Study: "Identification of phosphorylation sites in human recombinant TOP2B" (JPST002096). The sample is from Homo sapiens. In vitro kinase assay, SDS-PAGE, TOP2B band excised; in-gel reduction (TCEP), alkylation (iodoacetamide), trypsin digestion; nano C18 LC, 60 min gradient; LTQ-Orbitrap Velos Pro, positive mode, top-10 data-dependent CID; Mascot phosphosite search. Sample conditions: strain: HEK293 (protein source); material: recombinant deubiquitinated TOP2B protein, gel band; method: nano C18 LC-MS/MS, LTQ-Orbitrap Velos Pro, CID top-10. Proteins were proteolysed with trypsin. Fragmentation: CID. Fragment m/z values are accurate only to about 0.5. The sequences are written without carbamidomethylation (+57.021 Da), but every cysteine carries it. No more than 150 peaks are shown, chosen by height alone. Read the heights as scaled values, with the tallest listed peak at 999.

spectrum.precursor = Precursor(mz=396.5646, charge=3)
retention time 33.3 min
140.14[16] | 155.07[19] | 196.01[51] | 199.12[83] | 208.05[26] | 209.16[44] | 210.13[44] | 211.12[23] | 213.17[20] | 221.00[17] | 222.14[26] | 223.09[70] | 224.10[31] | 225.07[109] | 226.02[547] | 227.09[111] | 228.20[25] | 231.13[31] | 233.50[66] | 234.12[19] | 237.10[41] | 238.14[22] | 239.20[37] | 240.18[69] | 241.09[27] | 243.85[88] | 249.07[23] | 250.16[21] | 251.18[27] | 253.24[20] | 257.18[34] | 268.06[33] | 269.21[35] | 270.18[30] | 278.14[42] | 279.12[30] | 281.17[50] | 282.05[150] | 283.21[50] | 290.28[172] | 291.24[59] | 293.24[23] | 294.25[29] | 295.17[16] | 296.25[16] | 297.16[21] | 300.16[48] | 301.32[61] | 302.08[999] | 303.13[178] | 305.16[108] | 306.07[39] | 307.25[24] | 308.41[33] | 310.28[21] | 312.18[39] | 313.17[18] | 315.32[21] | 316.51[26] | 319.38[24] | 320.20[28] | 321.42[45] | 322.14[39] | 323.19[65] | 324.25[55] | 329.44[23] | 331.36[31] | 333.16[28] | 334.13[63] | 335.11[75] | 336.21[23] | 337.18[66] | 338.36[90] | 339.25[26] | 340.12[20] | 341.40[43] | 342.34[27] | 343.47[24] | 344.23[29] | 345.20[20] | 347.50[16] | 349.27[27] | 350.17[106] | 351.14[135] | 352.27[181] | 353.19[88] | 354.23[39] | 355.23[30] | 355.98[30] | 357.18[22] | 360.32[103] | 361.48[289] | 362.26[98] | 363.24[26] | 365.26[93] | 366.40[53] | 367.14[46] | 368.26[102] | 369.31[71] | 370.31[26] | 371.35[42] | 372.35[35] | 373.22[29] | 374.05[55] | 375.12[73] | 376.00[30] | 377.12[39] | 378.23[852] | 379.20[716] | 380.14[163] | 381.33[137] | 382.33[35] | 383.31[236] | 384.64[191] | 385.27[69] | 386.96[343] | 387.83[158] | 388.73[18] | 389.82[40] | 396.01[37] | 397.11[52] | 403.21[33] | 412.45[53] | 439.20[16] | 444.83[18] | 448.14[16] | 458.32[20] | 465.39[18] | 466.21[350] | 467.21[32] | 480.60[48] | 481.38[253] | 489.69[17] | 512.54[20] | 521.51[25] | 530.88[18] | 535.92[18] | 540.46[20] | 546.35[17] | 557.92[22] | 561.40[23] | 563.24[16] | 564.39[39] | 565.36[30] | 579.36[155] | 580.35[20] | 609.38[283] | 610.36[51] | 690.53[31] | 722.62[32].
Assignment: RIIPEITAM(ox)K
P(correct): 95%
Modified residues: oxidation on M9
Chemical formula: C52H94N14O15S
Calculated mass: 1186.6744 Da
Share of listed intensity explained: 13%
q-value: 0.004
Protein match: DNA topoisomerase 2-beta (TOP2B, Q02880)
Position in protein: 1241-1250
Organism: Homo sapiens
Order not shown by the fragments: R1-I3, P4-E5, M9-K10
Labelled peaks: y5++ 290.28; y2 294.25; b5++ 305.16; y3 365.26; b3 383.31; y4 466.21; y4 M+1 467.21; y5 579.36; y5 M+1 580.35; b5 609.38; b5 M+1 610.36